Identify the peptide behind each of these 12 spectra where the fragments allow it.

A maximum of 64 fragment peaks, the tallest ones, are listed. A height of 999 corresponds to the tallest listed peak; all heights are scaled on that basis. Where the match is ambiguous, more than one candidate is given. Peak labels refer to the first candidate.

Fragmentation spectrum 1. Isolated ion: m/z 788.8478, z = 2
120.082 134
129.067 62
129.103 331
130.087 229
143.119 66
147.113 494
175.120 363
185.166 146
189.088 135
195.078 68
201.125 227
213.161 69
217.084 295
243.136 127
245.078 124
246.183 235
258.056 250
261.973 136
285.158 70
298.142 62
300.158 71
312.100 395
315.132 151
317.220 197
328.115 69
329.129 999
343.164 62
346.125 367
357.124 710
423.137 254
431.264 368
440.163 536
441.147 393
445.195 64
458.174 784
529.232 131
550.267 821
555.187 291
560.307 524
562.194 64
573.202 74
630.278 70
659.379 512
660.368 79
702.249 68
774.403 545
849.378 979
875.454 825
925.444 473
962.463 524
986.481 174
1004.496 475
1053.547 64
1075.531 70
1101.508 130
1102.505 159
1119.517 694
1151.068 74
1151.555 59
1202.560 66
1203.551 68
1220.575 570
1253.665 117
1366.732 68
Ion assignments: y1 +K 147.113; y2 +V 246.183; y3 +A 317.220; y4 +N 431.264; y5 +E 560.307; y6 +V 659.379; y7 +D 774.403; y8 +T 875.454; y9 +E 1004.496; y10 +D 1119.517; y11 +T 1220.575; b2 +C[Carbamidomethyl]N[Ammonia-loss] 258.056; b3 +V 357.124; b4 +T 458.174; b5 +D 573.202; b6 +E 702.249; y1-H2O 129.103; y1-NH3 130.087; y9-H2O 986.481; y10-H2O 1101.508; y10-NH3 1102.505; y11-H2O 1202.560; y11-NH3 1203.551; b4-H2O 440.163; b4-NH3 441.147; b5-H2O 555.187; a3 329.129; internal TD-CO 189.088; internal VT 201.125; internal TD 217.084; internal DE 245.078; internal NAV 285.158; internal N[Ammonia-loss]VT 298.142; internal ENA 315.132; internal TDE-H2O 328.115; internal VEN 343.164; internal TDE 346.125; internal VTDE 445.195
Best match: C[Carbamidomethyl]N[Ammonia-loss]VTDETDVENAVK, probability 0.75
Neutral mass: 1575.681 Da

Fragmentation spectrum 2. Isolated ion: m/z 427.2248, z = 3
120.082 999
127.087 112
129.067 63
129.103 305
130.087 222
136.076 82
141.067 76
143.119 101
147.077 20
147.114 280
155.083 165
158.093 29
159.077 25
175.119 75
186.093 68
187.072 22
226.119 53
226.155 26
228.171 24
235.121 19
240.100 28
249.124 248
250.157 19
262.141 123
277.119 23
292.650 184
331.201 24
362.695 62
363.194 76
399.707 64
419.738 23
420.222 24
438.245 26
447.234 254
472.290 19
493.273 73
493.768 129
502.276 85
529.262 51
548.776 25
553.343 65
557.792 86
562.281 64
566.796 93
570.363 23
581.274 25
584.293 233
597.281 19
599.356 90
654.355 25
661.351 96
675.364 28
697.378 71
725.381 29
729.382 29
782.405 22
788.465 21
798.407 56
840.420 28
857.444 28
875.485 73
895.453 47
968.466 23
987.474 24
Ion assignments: y1 +K 147.114; y2 +D 262.141; y6 675.364; y7 +L 788.465; y8 +S 875.485; y8 2+ 438.245; y9 2+ +Q 502.276; y10 2+ +E 566.796; b2 +FE 277.119; y1-H2O 129.103; y1-NH3 130.087; y5-H2O 529.262; y9-H2O 2+ 493.273; y9-NH3 2+ 493.768; y10-H2O 2+ 557.792; a2 249.124; internal AD-CO 159.077; internal AD 187.072; F immonium 120.082
Best match: FEQSLKE[Methyl]AADK, probability 0.70 / FEQSLK[Methyl]EAADK, probability 0.10
Too few site-determining ions to place the modification firmly.
Neutral mass: 1278.653 Da

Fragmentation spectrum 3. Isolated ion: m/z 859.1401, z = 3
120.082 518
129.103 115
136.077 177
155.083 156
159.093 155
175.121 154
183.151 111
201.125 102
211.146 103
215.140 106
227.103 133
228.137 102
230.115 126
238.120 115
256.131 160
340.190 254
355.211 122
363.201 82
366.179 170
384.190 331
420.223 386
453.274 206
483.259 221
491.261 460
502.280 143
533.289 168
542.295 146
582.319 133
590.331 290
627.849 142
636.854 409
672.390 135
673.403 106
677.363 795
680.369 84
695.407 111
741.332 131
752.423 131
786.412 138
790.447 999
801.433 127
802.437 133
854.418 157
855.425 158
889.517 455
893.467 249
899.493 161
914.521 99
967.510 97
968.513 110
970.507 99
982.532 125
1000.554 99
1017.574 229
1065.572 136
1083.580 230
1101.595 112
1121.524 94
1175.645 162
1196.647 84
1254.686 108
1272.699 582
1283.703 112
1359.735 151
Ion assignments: y1 +R 175.121; y3 +ST 363.201; y4 +G 420.223; y5 +A 491.261; y6 +V 590.331; y7 +S 677.363; y8 +L 790.447; y9 +V 889.517; y10 +Q 1017.574; y12 +GT 1175.645; y13 +P 1272.699; y13 2+ 636.854; y14 +S 1359.735; y14 2+ 680.369; b2 +IP 211.146; b3 +E 340.190; b4 +I 453.274; b6 +LE 695.407; b7 +G 752.423; b8 +F 899.493; b10 +TT 1101.595; y13-H2O 1254.686; y13-H2O 2+ 627.849; b9-H2O 982.532; b10-H2O 1083.580; b12-H2O 1283.703; a2 183.151; internal PG 155.083; internal LS 201.125; internal TL 215.140; internal PE 227.103; internal QV 228.137; internal TQ 230.115; internal PGT-H2O 238.120; internal PGT 256.131; internal PGTQ 384.190; internal PGTQV 483.259; internal PEILE 582.319; F immonium 120.082
Best match: IPEILEGFTTLSPGTQVLSVAGSTR via the M+2 peak, probability 0.99
Elemental formula: C114H189N29O38
Neutral mass: 2574.398 Da (M+2 peak)
Order taken from the database: I1-P2, L5-E6, G14-T15, S23-T24

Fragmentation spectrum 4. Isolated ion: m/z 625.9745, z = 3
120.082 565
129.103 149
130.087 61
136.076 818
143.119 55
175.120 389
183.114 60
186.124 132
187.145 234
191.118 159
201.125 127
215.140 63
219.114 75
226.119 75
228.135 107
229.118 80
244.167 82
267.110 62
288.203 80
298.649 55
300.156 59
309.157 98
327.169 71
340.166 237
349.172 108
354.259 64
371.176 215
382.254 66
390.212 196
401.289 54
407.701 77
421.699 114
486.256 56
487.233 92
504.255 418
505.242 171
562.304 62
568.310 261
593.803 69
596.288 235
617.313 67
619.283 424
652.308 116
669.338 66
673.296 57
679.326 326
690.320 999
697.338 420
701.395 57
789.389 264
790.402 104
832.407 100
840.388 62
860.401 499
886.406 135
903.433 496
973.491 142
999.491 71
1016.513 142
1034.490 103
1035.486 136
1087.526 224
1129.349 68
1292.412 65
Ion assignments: y1 +R 175.120; y4 +SGA 390.212; y5 +N 504.255; y6 +D 619.283; y7 +A 690.320; y8 +V 789.389; y9 +N 903.433; y10 +L 1016.513; b6 697.338; b7 +Y 860.401; b8 +L 973.491; b9 +N 1087.526; y5-NH3 487.233; y7-NH3 673.296; y9-NH3 886.406; y10-NH3 999.491; b3-H2O 371.176; b5-H2O 596.288; b6-H2O 679.326; a6 669.338; a7 832.407; internal QP 226.119; internal LN 228.135; internal PQT[Dehydrated] 309.157; Y immonium 136.076
Best match: M[Oxidation]IQPQT[Dehydrated]YLNVADNSGAR, probability 0.35
Neutral mass: 1874.902 Da

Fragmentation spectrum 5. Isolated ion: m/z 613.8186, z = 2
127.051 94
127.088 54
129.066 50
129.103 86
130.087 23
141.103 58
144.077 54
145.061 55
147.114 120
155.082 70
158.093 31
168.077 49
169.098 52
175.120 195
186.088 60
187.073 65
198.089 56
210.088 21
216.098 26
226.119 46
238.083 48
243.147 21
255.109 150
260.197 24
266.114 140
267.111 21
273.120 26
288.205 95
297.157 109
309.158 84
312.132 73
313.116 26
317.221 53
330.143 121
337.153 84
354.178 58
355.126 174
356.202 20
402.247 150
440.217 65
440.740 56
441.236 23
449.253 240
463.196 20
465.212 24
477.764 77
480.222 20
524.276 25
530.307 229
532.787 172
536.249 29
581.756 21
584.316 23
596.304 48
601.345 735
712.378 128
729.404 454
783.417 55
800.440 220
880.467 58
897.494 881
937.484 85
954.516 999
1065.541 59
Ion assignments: y1 +R 175.120; y2 +L 288.205; y3 +N 402.247; y4 +Q 530.307; y5 +A 601.345; y6 +Q 729.404; y7 +A 800.440; y8 +P 897.494; y8 2+ 449.253; y9 +G 954.516; y9 2+ 477.764; b2 +GS 145.061; b3 +Q 273.120; b4 +G 330.143; y1-NH3 158.093; y5-NH3 584.316; y6-NH3 712.378; y7-NH3 783.417; y8-NH3 880.467; y8-NH3 2+ 440.740; y9-NH3 937.484; y10-NH3 1065.541; b2-H2O 127.051; b3-H2O 255.109; b4-H2O 312.132; b4-NH3 313.116; b6-H2O 480.222; internal GP-CO 127.088; internal PA-CO 141.103; internal GP 155.082; internal PA 169.098; internal QG 186.088; internal SQ-H2O 198.089; internal SQ 216.098; internal GPA 226.119; internal PAQ 297.157; internal QGPA 354.178
Best match: GSQGPAQAQNLR, probability 0.99
Elemental formula: C49H83N19O18
Protein match: Ketol-acid reductoisomerase, chloroplastic (At3g58610, Q05758)
Neutral mass: 1225.623 Da
Order taken from the database: G1-S2

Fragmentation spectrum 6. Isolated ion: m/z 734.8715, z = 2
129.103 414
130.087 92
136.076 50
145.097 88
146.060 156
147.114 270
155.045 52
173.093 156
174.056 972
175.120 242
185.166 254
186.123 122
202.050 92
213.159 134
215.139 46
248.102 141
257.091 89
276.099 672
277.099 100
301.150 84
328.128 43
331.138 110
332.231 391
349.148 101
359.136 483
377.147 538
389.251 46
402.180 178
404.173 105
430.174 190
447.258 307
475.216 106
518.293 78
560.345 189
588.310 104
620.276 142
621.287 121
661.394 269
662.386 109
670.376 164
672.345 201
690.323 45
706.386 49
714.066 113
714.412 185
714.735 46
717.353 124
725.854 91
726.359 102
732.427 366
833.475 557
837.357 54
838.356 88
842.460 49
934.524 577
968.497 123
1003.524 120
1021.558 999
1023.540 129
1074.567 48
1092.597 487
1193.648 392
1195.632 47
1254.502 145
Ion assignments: y1 +K 147.114; y3 +GK 332.231; y4 +D 447.258; y5 +I 560.345; y6 +T 661.394; y7 +A 732.427; y8 +T 833.475; y9 +T 934.524; y10 +S 1021.558; y11 +A 1092.597; y12 +T 1193.648; b2 +GW[Dioxidation] 276.099; b3 +T 377.147; y1-H2O 129.103; y1-NH3 130.087; y7-H2O 714.412; b3-H2O 359.136; b4-H2O 430.174; a2 248.102; a3 349.148; precursor-NH3 2+ 726.359; internal TA-CO 145.097; internal TA 173.093; internal GK 186.123; internal TI 215.139; internal DGK 301.150
Best match: GW[Dioxidation]TASTTATIDGKK, probability 0.90
Elemental formula: C62H101N17O24
Neutral mass: 1467.728 Da
Order taken from the database: G1-W2, G12-K13

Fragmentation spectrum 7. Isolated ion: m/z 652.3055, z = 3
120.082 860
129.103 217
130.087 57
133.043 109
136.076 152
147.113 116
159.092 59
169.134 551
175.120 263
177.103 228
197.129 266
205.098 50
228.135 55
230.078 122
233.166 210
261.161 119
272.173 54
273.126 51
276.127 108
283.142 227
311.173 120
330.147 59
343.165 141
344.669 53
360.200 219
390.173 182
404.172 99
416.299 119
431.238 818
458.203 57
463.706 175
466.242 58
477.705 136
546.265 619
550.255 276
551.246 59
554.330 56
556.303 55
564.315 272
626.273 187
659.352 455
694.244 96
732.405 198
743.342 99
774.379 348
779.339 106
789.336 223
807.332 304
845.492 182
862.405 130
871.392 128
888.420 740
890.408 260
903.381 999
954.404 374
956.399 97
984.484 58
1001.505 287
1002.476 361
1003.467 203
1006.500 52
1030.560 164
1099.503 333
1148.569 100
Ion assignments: y1 +R 175.120; y4 +GAG 360.200; y5 +A 431.238; y6 +D 546.265; y7 +L 659.352; y8 +D 774.379; y9 +N 888.420; y10 +I 1001.505; y11 +F 1148.569; b5 694.244; b6 +L 807.332; b6 2+ 404.172; b7 +F 954.404; b7 2+ 477.705; y9-NH3 871.392; y10-NH3 984.484; a6 779.339; internal IN 228.135; internal ND 230.078; internal LF-CO 233.166; internal LF 261.161; internal IND 343.165; F immonium 120.082; C(cam) immonium 133.043
Best match: GK[Carbamidomethyl]MC[Carbamidomethyl]C[Carbamidomethyl]LFINDLDAGAGR, probability 0.55 / GKM[Carbamidomethyl]C[Carbamidomethyl]C[Carbamidomethyl]LFINDLDAGAGR, probability 0.10
Too few site-determining ions to place the modification firmly.
Neutral mass: 1953.895 Da

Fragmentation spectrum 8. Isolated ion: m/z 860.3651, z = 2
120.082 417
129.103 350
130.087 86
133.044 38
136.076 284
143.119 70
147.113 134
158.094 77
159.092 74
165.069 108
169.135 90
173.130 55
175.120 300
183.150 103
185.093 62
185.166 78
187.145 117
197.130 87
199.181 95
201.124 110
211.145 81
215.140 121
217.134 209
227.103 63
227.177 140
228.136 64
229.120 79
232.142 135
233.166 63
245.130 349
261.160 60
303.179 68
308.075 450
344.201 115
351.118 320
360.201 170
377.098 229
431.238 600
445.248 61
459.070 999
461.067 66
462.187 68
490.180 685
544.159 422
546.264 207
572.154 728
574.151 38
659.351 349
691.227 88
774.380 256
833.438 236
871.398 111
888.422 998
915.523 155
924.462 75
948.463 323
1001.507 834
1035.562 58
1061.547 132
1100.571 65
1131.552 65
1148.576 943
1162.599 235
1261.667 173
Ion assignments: y1 +R 175.120; y2 +G 232.142; y3 +A 303.179; y4 +G 360.201; y5 +A 431.238; y6 +D 546.264; y7 +L 659.351; y8 +D 774.380; y9 +N 888.422; y10 +I 1001.507; y11 +F 1148.576; y12 +L 1261.667; b2 +M[Oxidation]C[Carbamidomethyl] 308.075; b3 +C[Trioxidation] 459.070; b4 +L 572.154; y1-NH3 158.094; y9-NH3 871.398; y11-NH3 1131.552; a4 544.159; internal DL-CO 201.124; internal IN 228.136; internal DL 229.120; internal LF-CO 233.166; internal LF 261.160; F immonium 120.082; C(cam) immonium 133.044
Best match: M[Oxidation]C[Carbamidomethyl]C[Trioxidation]LFINDLDAGAGR, probability 0.90
Elemental formula: C68H110N20O26S3
Neutral mass: 1718.716 Da
Order taken from the database: M1-C2

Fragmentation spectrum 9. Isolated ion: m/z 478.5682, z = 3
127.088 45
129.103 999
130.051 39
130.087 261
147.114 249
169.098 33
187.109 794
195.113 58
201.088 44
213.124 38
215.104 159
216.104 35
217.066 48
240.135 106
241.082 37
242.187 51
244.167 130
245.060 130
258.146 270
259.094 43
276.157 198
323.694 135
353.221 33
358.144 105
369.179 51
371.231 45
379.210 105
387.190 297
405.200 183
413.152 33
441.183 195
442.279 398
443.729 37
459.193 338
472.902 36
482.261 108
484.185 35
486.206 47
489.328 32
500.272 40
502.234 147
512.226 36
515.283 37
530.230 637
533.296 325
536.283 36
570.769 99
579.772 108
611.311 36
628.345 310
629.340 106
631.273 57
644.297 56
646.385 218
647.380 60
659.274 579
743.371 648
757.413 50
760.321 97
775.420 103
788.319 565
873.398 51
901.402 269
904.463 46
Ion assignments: y1 +K 147.114; y2 +E 276.157; y3 +E 405.200; y4 +K 533.296; y5 +L 646.385; y5 2+ 323.694; y6 +E 775.420; y7 +E 904.463; b2 +M[Oxidation]D[Dehydrated] 245.060; b3 +L 358.144; b4 +T 459.193; b5 +A 530.230; b6 +E 659.274; b7 +E 788.319; b8 +L 901.402; b10 2+ +KE 579.772; b11 2+ +E 644.297; y1-H2O 129.103; y1-NH3 130.087; y2-H2O 258.146; y3-H2O 387.190; y4-H2O 515.283; y6-H2O 757.413; y6-H2O 2+ 379.210; y7-H2O 2+ 443.729; b4-H2O 441.183; b10-H2O 2+ 570.769; a2 217.066; a5 502.234; a7 760.321; internal AE 201.088; internal EE-H2O 241.082; internal LK 242.187; internal EE 259.094; internal ELK-H2O 353.221; internal ELK 371.231; internal EELK 500.272
Best match: M[Oxidation]D[Dehydrated]LTAEELKEEK, probability 0.90
Elemental formula: C60H100N14O24S
Neutral mass: 1432.683 Da
Order taken from the database: M1-D2

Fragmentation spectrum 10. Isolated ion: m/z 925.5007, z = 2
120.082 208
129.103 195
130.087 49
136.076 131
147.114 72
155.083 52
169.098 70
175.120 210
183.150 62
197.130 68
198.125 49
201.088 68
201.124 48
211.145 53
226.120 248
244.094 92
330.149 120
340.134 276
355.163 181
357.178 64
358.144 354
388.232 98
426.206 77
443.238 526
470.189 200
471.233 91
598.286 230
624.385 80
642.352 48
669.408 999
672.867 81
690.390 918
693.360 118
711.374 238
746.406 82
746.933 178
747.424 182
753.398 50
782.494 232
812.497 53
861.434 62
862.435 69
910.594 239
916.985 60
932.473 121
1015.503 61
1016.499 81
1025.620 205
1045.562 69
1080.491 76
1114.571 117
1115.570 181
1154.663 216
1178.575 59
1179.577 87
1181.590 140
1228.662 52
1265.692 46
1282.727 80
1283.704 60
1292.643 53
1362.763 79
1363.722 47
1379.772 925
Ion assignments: y1 +R 175.120; y3 +VN 388.232; y6 +PAI 669.408; y7 +I 782.494; y8 +K 910.594; y9 +D 1025.620; y10 +E 1154.663; y11 +Q 1282.727; y12 +P 1379.772; y12 2+ 690.390; y13 2+ +L 746.933; b3 +C[Pyro-carbamidomethyl]TI 358.144; b4 +L 471.233; b10 1181.590; y11-NH3 1265.692; y12-NH3 1362.763; b3-H2O 340.134; a3 330.149; a4 443.238; precursor-NH3 2+ 916.985; internal PA 169.098; internal LP-CO 183.150; internal PQ-CO 198.125; internal LP 211.145; internal PQ 226.120; internal PQE 355.163; internal PQED 470.189; internal PQEDK 598.286; internal PQEDKI 711.374
Best match: C[Pyro-carbamidomethyl]TILPQEDKIPAIVNR, probability 0.70
Neutral mass: 1848.987 Da

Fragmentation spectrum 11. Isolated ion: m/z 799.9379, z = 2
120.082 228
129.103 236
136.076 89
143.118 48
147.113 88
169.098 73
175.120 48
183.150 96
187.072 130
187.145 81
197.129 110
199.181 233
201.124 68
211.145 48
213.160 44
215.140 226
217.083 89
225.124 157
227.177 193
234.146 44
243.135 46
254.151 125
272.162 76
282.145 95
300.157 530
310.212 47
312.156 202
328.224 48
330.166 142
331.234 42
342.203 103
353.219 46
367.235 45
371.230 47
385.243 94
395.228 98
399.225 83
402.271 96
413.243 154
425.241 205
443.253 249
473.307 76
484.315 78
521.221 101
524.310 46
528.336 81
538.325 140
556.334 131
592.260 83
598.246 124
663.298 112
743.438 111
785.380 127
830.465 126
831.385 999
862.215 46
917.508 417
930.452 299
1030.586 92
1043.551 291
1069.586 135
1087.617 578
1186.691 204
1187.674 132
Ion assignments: y1 +K 147.113; y2 +S 234.146; y5 +S[Formyl]GD 521.221; y6 +A 592.260; y7 +A 663.298; y9 +PA 831.385; y10 +V 930.452; y11 +L 1043.551; b2 +LL 227.177; b3 +D 342.203; b4 +T 443.253; b5 +I 556.334; y1-H2O 129.103; b4-H2O 425.241; b5-H2O 538.325; a2 199.181; internal LVP 310.212; internal LDT-H2O 312.156; internal TIL 328.224; internal LDT 330.166
Best match: LLDTILVPAAAS[Formyl]GDSK, probability 0.85
Elemental formula: C70H119N17O25
Neutral mass: 1597.861 Da
Order taken from the database: P8-A9, S12-D14

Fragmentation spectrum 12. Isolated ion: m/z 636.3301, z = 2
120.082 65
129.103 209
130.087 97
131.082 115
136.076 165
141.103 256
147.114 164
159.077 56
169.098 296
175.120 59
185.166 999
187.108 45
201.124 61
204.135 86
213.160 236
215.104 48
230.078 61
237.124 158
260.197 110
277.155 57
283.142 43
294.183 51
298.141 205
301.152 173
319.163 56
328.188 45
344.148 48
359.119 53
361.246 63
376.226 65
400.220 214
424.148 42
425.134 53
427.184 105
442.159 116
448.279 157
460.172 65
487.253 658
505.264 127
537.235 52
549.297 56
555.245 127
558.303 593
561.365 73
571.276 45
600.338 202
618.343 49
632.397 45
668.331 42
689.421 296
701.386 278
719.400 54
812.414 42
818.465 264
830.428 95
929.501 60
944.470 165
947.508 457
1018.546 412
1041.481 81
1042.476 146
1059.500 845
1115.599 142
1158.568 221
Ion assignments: y1 +K 147.114; y2 +G 204.135; y3 +D[Dehydrated] 301.152; y4 +V 400.220; y5 +S 487.253; y6 +I 600.338; y7 +T 701.386; y8 +E 830.428; y9 +N 944.470; y10 +D 1059.500; y11 +V 1158.568; b2 +IV 213.160; b3 +D 328.188; b5 +NE 571.276; y1-H2O 129.103; y1-NH3 130.087; y2-NH3 187.108; y3-H2O 283.142; y8-H2O 812.414; y10-H2O 1041.481; y10-NH3 1042.476; a2 185.166; internal IS 201.124; internal VD 215.104; internal DN 230.078; internal DNE 359.119; internal DNET 460.172
Best match: IVDNETISVD[Dehydrated]GK, probability 0.85
Elemental formula: C54H90N14O21
Neutral mass: 1270.646 Da
Order taken from the database: none

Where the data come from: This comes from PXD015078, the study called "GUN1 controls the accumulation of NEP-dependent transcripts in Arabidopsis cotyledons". The sample was taken from Arabidopsis thaliana. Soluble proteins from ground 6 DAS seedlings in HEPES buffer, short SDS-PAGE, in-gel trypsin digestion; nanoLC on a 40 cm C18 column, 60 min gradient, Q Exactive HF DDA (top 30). Peptides were generated by digestion with trypsin.